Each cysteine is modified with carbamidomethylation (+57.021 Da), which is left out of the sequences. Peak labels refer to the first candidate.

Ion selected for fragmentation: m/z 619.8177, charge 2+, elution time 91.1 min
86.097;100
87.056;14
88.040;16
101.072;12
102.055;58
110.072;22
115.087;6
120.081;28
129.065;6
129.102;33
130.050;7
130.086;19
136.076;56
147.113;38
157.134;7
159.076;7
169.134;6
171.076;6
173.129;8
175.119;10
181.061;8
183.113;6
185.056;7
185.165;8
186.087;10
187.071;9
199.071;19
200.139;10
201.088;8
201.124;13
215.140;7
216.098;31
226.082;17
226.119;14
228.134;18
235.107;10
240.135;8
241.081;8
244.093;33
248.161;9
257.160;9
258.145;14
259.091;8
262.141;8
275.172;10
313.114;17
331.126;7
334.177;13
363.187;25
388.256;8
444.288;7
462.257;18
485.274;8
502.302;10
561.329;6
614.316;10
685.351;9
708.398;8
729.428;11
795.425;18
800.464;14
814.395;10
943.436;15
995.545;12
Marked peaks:
| m/z | ion |
|---|---|
| 147.113 | y1+ +K |
| 262.141 | y2+ +D |
| 363.187 | y3+ +T |
| 462.257 | y4+ +V |
| 561.329 | y5+ +V |
| 708.398 | y6+ +F |
| 795.425 | y7+ +S |
| 995.545 | y9+ +SI |
| 244.093 | b2+ +NE |
| 331.126 | b3+ +S |
| 129.102 | y1-H2O+ |
| 130.086 | y1-NH3+ |
| 226.082 | b2-H2O+ |
| 313.114 | b3-H2O+ |
| 87.056 | a1+ |
| 216.098 | a2+ |
| 173.129 | int(SI-CO) |
| 183.113 | int(SI-H2O) |
| 201.124 | int(SI) |
| 235.107 | int(SF) |
| 334.177 | int(SFV) |
| 86.097 | imm L/I |
| 88.040 | imm D |
| 102.055 | imm E |
| 120.081 | imm F |
Potential peptides:
#1 NESISFVVTDK	firm
Modifications: none; Chemical formula: C54H87N13O20; Calculated mass: 1237.6190 Da; Mass error: +1.5 ppm; Backbone bonds with an ion: 9 of 10; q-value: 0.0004; Observed mass: 1237.621 Da; Stretches of unproven order: N1-E2

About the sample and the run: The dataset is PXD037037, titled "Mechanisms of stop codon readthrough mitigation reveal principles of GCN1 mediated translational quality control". The study's record names Caenorhabditis elegans and Homo sapiens. The proteins were cleaved with trypsin. Note that the data were acquired on Q Exactive HF with HCD fragmentation.